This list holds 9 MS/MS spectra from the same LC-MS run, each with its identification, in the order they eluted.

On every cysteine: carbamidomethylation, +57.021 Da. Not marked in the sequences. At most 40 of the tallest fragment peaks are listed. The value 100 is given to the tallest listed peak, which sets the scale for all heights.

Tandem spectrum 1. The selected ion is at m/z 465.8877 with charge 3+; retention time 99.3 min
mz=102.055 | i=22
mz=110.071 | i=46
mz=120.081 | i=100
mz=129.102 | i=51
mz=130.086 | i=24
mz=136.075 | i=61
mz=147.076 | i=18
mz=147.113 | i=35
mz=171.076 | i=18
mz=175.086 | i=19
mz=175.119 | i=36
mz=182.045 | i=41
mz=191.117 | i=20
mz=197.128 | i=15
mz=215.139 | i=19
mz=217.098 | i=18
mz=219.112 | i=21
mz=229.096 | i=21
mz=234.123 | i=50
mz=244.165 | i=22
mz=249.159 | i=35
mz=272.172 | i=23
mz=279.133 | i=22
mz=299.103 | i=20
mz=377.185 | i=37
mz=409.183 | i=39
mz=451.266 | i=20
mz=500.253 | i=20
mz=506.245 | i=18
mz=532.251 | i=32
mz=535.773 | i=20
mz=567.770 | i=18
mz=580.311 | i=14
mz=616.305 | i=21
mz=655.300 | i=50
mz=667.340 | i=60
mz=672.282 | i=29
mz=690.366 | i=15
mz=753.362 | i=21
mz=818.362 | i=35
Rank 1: NFAFVHM[Oxidation]DDRK
Certainty: probable, 90%
Modifications: oxidation on M7
Chemical formula: C61H90N18O18S
Taxon: Danio rerio
Residues the ladder does not order: N1-F2, F4-V5, H6-R10
Peaks accounted for: {"120.081": "F immonium", "129.102": "y1-H2O", "234.123": "a2", "110.071": "H immonium", "409.183": "y6 2+", "377.185": "y6-CH4SO 2+", "147.113": "y1", "532.251": "y8 2+", "130.086": "y1-NH3", "616.305": "y5-CH4SO", "753.362": "y6-CH4SO", "500.253": "y8-CH4SO 2+", "535.773": "y9-CH4SO 2+", "567.770": "y9 2+"}

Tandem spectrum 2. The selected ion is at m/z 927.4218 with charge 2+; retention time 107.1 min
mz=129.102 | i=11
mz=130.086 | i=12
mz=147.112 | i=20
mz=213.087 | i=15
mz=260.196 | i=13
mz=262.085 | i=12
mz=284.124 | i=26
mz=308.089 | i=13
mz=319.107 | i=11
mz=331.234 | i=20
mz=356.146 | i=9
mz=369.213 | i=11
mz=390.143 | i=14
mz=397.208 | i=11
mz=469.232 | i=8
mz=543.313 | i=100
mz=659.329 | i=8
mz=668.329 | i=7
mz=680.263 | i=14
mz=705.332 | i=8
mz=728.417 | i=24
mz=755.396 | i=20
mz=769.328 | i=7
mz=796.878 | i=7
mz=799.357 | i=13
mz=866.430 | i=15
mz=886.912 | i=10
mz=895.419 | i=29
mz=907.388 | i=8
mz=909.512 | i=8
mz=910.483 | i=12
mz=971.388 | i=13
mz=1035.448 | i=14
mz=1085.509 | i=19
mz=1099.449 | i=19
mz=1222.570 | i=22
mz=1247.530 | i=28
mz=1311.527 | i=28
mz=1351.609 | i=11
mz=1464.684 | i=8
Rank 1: M[Oxidation]NGALEHSDQPDPDAIK
Certainty: confident, 99%
Modifications: oxidation on M1
Chemical formula: C76H120N22O30S
Taxon: Danio rerio
Residues the ladder does not order: M1-N2, S8-D9, P11-D12, P13-D14
Peaks accounted for: {"543.313": "y5", "895.419": "precursor-CH4SO 2+", "1247.530": "b12-CH4SO", "1311.527": "b12", "284.124": "internal PDA", "1222.570": "y11", "755.396": "y7", "331.234": "y3", "147.112": "y1", "1085.509": "y10", "1099.449": "b10", "866.430": "y8-NH3", "213.087": "internal PD", "1035.448": "b10-CH4SO", "390.143": "b4", "971.388": "b9", "260.196": "y2", "262.085": "b2", "130.086": "y1-NH3", "397.208": "internal PDAI", "129.102": "y1-H2O", "1351.609": "y12", "319.107": "b3", "907.388": "b9-CH4SO", "705.332": "b7-CH4SO", "1464.684": "y13", "796.878": "y15 2+", "769.328": "b7"}

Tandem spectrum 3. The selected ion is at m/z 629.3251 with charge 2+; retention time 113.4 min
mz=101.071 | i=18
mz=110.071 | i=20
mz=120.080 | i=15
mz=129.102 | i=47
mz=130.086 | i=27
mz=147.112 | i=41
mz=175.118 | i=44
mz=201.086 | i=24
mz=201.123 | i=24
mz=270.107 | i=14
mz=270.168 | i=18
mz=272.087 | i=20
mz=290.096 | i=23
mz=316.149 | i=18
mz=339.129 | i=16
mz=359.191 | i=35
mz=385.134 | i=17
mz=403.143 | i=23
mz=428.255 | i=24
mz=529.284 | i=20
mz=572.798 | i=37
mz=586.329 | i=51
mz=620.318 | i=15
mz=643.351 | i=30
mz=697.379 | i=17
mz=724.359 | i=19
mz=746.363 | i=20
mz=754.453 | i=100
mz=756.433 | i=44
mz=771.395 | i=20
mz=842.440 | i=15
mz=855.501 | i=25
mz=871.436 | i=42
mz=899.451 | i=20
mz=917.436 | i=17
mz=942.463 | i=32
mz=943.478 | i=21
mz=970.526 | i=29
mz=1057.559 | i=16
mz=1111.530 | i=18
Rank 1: [Acetyl]-ASSDVLRQPDK
Certainty: confident, 99%
Modifications: acetylation on the N-terminus
Chemical formula: C52H88N16O20
Taxon: Danio rerio
Residues the ladder does not order: P9-D10
Peaks accounted for: {"129.102": "y1-H2O", "756.433": "y6", "147.112": "y1", "572.798": "y10 2+", "359.191": "y3", "643.351": "y5", "970.526": "y8", "130.086": "y1-NH3", "855.501": "y7", "201.086": "b2", "428.255": "y7 2+", "290.096": "internal SSD", "403.143": "b4", "899.451": "b8", "272.087": "internal SSD-H2O", "529.284": "y9 2+", "771.395": "b7", "101.071": "Q immonium", "1111.530": "b10", "385.134": "b4-H2O", "1057.559": "y9", "620.318": "precursor-H2O 2+", "270.107": "b3-H2O"}

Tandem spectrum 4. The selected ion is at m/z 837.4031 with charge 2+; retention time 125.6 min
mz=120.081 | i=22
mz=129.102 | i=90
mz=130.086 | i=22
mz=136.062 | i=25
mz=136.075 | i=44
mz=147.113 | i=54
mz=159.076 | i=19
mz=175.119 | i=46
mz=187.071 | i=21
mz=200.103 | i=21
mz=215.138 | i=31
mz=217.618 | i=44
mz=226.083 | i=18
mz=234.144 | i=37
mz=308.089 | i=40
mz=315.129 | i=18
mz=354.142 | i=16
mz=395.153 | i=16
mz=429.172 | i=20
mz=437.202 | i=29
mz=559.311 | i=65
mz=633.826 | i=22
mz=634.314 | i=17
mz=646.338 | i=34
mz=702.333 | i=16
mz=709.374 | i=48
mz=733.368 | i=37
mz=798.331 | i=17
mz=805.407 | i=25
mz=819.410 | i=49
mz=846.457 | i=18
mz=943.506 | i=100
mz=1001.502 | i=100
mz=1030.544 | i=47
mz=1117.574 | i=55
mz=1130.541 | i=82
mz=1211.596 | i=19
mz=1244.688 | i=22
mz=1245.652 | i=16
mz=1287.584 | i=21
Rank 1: DAQNQSSPLSSPDISK
Certainty: confident, 99%
Modifications: none
Chemical formula: C68H112N20O29
Taxon: Danio rerio
Residues the ladder does not order: D1-A2, P12-I14
Peaks accounted for: {"943.506": "y9", "129.102": "y1-H2O", "559.311": "y5", "1117.574": "y11", "147.113": "y1", "1030.544": "y10", "234.144": "y2", "733.368": "y7", "646.338": "y6", "130.086": "y1-NH3", "187.071": "b2", "429.172": "b4", "159.076": "a2", "315.129": "b3", "846.457": "y8", "1245.652": "y12"}

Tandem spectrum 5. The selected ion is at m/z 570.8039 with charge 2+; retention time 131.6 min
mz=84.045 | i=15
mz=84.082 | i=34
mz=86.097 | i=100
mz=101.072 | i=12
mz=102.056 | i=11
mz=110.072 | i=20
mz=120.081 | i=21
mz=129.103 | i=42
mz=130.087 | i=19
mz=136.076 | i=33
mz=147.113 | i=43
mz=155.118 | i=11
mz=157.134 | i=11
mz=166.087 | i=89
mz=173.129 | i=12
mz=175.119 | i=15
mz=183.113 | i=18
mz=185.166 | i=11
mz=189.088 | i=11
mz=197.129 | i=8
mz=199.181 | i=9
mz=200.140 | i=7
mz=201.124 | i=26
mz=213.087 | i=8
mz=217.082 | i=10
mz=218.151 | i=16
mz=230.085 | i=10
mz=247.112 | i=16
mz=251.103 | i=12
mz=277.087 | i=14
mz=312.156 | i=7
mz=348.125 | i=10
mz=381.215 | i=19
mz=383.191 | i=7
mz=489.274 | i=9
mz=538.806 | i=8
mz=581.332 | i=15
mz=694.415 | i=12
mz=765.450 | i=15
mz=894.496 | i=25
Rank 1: VM[Oxidation]EALSLYAK
Certainty: confident, 99%
Modifications: oxidation on M2
Chemical formula: C51H85N11O16S
Taxon: Danio rerio
Residues the ladder does not order: V1-M2, S6-L7
Peaks accounted for: {"86.097": "L/I immonium", "147.113": "y1", "129.103": "y1-H2O", "84.082": "K-NH3 immonium", "136.076": "Y immonium", "201.124": "y2-NH3", "894.496": "y8", "381.215": "y3", "130.087": "y1-NH3", "183.113": "b2-CH4SO", "247.112": "b2", "218.151": "y2", "84.045": "E-H2O immonium", "765.450": "y7", "581.332": "y5", "277.087": "internal M[Oxidation]E", "694.415": "y6", "102.056": "E immonium", "348.125": "internal M[Oxidation]EA", "538.806": "precursor-CH4SO 2+", "383.191": "b4-CH4SO", "312.156": "b3-CH4SO", "200.140": "y2-H2O"}

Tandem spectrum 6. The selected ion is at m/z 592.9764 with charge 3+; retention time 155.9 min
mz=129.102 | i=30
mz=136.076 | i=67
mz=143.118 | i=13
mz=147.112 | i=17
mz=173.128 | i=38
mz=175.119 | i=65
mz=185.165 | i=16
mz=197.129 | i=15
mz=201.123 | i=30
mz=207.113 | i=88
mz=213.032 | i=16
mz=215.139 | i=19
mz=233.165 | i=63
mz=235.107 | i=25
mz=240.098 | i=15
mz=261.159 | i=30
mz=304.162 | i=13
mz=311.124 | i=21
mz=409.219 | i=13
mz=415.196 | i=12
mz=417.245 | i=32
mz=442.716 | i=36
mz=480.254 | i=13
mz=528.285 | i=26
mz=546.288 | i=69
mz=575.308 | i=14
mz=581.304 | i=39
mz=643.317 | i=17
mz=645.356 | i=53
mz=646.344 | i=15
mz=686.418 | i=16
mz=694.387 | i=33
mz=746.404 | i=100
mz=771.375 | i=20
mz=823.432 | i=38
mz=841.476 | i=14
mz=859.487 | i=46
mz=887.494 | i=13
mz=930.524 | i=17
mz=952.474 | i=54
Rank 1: FLEQQNSALTVEIER
Certainty: confident, 99%
Modifications: none
Chemical formula: C77H125N21O27
Taxon: Danio rerio
Residues the ladder does not order: F1-L2, E3-S7
Peaks accounted for: {"746.404": "y6", "546.288": "y4", "175.119": "y1", "233.165": "a2", "645.356": "y5", "859.487": "y7", "173.128": "internal TV-CO", "417.245": "y3", "201.123": "internal TV", "261.159": "b2", "215.139": "internal LT", "930.524": "y8", "197.129": "internal LT-H2O", "841.476": "y7-H2O", "304.162": "y2"}

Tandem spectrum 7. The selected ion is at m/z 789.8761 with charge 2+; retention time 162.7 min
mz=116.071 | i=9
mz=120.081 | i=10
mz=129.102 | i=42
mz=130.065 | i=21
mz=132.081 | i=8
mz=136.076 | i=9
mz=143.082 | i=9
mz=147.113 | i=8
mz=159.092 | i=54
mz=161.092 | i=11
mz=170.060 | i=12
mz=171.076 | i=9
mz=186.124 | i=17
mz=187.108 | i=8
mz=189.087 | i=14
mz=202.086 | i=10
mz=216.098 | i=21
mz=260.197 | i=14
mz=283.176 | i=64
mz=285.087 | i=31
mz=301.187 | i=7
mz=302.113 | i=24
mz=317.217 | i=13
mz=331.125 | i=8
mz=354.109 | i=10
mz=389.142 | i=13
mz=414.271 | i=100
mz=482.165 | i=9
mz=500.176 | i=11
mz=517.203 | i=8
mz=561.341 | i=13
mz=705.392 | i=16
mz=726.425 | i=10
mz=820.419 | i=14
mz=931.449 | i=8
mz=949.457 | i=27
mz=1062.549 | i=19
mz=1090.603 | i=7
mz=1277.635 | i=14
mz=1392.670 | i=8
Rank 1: WDSQIEDGSFPGKI
Certainty: confident, 99%
Modifications: none
Chemical formula: C71H103N17O24
Taxon: Danio rerio
Residues the ladder does not order: G8-S9, K13-I14
Peaks accounted for: {"414.271": "y4", "283.176": "internal PGK", "159.092": "W immonium", "949.457": "y9", "302.113": "b2", "216.098": "internal SQ", "1062.549": "y10", "186.124": "internal GK", "705.392": "y7", "260.197": "y2", "1277.635": "y12", "820.419": "y8", "561.341": "y5", "317.217": "y3", "389.142": "b3", "500.176": "b4-NH3", "120.081": "F immonium", "331.125": "internal DSQ", "1392.670": "y13", "931.449": "y9-H2O", "517.203": "b4"}

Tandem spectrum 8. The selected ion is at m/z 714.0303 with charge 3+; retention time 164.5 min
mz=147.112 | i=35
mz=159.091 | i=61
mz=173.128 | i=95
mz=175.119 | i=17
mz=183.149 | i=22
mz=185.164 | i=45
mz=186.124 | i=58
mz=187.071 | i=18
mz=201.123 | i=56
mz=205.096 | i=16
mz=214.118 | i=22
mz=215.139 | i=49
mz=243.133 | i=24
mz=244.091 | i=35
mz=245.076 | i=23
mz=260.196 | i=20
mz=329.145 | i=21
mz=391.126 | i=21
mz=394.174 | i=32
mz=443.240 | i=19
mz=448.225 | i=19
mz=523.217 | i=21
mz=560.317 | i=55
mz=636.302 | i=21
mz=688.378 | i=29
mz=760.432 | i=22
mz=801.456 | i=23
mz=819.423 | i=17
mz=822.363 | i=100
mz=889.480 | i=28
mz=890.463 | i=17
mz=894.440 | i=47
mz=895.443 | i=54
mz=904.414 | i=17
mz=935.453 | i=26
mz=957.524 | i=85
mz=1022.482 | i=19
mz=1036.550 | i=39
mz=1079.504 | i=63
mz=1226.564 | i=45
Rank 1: LVDNFQHEENLLQQVASR
Certainty: probable, 90%
Modifications: none
Chemical formula: C92H146N28O31
Taxon: Danio rerio
Residues the ladder does not order: L1-N10, Q14-S17
Peaks accounted for: {"560.317": "y5", "895.443": "b15-H2O 2+", "1226.564": "b10", "185.164": "a2", "688.378": "y6", "801.456": "y7", "175.119": "y1"}
Apparently also in the isolation window: SLFGSIGEIESCK [z=2] - y1 147.112, b2 201.123, y3 394.174, y4 523.217, y5 636.302, y7 822.363, y8 935.453, y9 1022.482, y10 1079.504

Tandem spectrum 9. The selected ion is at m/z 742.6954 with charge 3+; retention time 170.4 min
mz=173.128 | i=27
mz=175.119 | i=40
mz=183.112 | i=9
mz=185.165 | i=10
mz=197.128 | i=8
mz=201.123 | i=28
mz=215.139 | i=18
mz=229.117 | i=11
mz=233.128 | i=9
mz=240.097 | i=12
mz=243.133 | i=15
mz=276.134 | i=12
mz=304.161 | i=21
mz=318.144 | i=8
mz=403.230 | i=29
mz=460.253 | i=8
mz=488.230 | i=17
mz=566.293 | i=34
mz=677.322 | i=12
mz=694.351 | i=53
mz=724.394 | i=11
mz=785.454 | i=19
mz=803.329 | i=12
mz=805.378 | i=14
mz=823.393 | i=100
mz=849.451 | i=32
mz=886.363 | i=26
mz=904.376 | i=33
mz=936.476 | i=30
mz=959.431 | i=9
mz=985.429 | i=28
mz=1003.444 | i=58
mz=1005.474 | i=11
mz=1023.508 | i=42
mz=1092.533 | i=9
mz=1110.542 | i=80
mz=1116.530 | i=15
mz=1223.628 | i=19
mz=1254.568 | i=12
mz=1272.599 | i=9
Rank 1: FQTSHSDTVLSSLEQYVER
Certainty: confident, 99%
Modifications: none
Chemical formula: C96H148N26O35
Taxon: Danio rerio
Residues the ladder does not order: F1-Q2, T3-D7
Peaks accounted for: {"823.393": "y6", "1110.542": "y9", "1003.444": "b9", "694.351": "y5", "1023.508": "y8", "175.119": "y1", "566.293": "y4", "904.376": "b8", "936.476": "y7", "403.230": "y3", "201.123": "internal TV", "985.429": "b9-H2O", "173.128": "internal TV-CO", "886.363": "b8-H2O", "304.161": "y2", "1223.628": "y10", "215.139": "internal LE-CO", "1116.530": "b10", "243.133": "internal LE", "805.378": "y6-H2O", "276.134": "b2", "677.322": "y5-NH3", "803.329": "b7", "229.117": "internal VE", "1092.533": "y9-H2O", "183.112": "internal TV-H2O"}

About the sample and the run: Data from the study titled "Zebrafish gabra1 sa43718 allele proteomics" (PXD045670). Taxon: Danio rerio. TCA precipitation, PreOmics iST tryptic digestion, C18 nanoLC (180 min gradient), Q Exactive Plus DDA top10 positive mode, label-free spectral counts. Recorded for this sample: material: whole brain homogenate. The enzyme used for digestion was trypsin.